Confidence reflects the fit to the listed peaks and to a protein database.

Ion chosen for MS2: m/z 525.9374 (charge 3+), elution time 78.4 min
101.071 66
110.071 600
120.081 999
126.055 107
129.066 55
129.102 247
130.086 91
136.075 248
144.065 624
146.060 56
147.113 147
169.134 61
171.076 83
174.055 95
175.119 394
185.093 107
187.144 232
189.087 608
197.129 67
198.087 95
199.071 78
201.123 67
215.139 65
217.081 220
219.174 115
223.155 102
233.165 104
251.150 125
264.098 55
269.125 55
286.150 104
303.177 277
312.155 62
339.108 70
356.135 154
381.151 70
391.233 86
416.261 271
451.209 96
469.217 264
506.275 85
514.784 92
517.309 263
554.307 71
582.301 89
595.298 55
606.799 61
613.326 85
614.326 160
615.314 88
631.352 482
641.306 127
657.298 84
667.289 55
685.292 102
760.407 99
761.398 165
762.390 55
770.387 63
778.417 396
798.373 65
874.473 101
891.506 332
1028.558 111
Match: DTLW(+31.99)HLFNTLQR (strong)
Backbone bonds with an ion: 9 of 11 | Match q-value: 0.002 | Residues the ladder does not order: D1-T2, L3-W4
Peak assignments: 101.071 -> immonium Q, 110.071 -> immonium H, 120.081 -> immonium F, 175.119 -> y1, 187.144 -> internal TL-CO, 189.087 -> a2, 197.129 -> internal TL-H2O, 199.071 -> b2-H2O, 215.139 -> internal TL, 217.081 -> b2, 223.155 -> internal HL-CO, 251.150 -> internal HL, 286.150 -> y2-NH3, 303.177 -> y2, 312.155 -> b3-H2O, 356.135 -> internal W(+31.99)H, 416.261 -> y3, 469.217 -> internal LW(+31.99)H, 506.275 -> y8-NH3 2+, 514.784 -> y8 2+, 517.309 -> y4, 582.301 -> internal LW(+31.99)HL, 614.326 -> y5-NH3, 631.352 -> y5, 657.298 -> a5, 667.289 -> b5-H2O, 685.292 -> b5, 760.407 -> y6-H2O, 761.398 -> y6-NH3, 778.417 -> y6, 798.373 -> b6, 874.473 -> y7-NH3, 891.506 -> y7, 1028.558 -> y8

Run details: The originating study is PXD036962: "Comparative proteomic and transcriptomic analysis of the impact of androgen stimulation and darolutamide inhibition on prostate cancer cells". The sample under study is from Homo sapiens. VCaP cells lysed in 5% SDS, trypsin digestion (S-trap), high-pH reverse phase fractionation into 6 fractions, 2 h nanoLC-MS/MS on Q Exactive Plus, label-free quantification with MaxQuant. Experimental condition: strain: VCaP; material: prostate cancer cell line. Enzyme used for proteolysis: trypsin. Mass spectrometer: Q Exactive Plus. Fragmentation method: HCD.